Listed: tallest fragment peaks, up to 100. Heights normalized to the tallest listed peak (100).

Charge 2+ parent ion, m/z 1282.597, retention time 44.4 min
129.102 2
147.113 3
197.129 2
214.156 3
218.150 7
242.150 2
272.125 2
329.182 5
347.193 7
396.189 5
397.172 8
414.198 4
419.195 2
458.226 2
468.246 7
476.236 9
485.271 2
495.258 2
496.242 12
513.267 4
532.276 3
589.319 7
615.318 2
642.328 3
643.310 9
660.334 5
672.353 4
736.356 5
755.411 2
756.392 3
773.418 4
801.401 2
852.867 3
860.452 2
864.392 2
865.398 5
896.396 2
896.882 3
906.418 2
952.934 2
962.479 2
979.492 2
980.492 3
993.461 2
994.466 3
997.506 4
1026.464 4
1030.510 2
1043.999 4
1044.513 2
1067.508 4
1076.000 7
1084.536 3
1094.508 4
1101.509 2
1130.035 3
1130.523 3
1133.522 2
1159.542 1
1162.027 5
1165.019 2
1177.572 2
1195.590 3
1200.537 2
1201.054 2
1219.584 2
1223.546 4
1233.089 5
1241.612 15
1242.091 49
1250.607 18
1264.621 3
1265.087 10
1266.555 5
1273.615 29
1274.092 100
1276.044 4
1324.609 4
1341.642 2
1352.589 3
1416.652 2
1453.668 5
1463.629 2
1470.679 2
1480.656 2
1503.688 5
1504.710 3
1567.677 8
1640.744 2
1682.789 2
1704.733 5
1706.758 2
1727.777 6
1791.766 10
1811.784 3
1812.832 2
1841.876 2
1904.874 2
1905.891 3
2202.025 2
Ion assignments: [(129.102, "y1-H2O"), (147.113, "y1"), (214.156, "a2"), (218.150, "y2"), (242.150, "b2"), (272.125, "int GDV"), (329.182, "y3-H2O"), (347.193, "y3"), (396.189, "b4-H2O"), (397.172, "b4-NH3"), (414.198, "b4"), (419.195, "int GDVF"), (458.226, "y4-H2O"), (476.236, "y4"), (485.271, "a5"), (495.258, "b5-H2O"), (496.242, "b5-NH3"), (513.267, "b5"), (589.319, "y5"), (642.328, "b6-H2O"), (643.310, "b6-NH3"), (660.334, "b6"), (672.353, "y6-CH4SO"), (736.356, "y6"), (755.411, "b7-H2O"), (756.392, "b7-NH3"), (773.418, "b7"), (801.401, "y7-CH4SO"), (852.867, "y14++"), (860.452, "b8"), (864.392, "y15-CH4SO++"), (865.398, "y7"), (896.396, "y15++"), (906.418, "b16-NH3++"), (952.934, "y16++"), (979.492, "b9-H2O"), (980.492, "b9-NH3"), (993.461, "y8"), (994.466, "y17-CH4SO++"), (997.506, "b9"), (1026.464, "y17++"), (1030.510, "y9-CH4SO"), (1043.999, "y18-CH4SO++"), (1067.508, "b10-NH3"), (1076.000, "y18++"), (1084.536, "b10"), (1094.508, "y9"), (1101.509, "y19-CH4SO++"), (1133.522, "y19++"), (1159.542, "y10-CH4SO"), (1162.027, "y20++"), (1165.019, "b20-H2O++"), (1195.590, "b11-NH3"), (1200.537, "b21-H2O++"), (1223.546, "y10"), (1274.092, "parent-NH3++"), (1324.609, "b12-NH3"), (1341.642, "b12"), (1352.589, "y11"), (1416.652, "y12-CH4SO"), (1453.668, "b13-NH3"), (1463.629, "y12-NH3"), (1470.679, "b13"), (1480.656, "y12"), (1503.688, "y13-CH4SO"), (1567.677, "y13"), (1640.744, "y14-CH4SO"), (1704.733, "y14"), (1727.777, "y15-CH4SO"), (1791.766, "y15"), (1904.874, "y16"), (1905.891, "y16 isotope"), (2202.025, "y19-CH4SO")]
Best match: QIGDVFISHSQEETQEM(ox)LEEAK, very high
PTMs: oxidation on M17
Chemical formula: C108H170N28O42S
Cleavages seen: 20 of 21
Source protein: Prefoldin subunit 4 (PFDN4, Q9NQP4)
Residues: 70-91
Observed mass: 2563.179 Da

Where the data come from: Organism of origin: Homo sapiens. The technique used to fragment the peptides was HCD.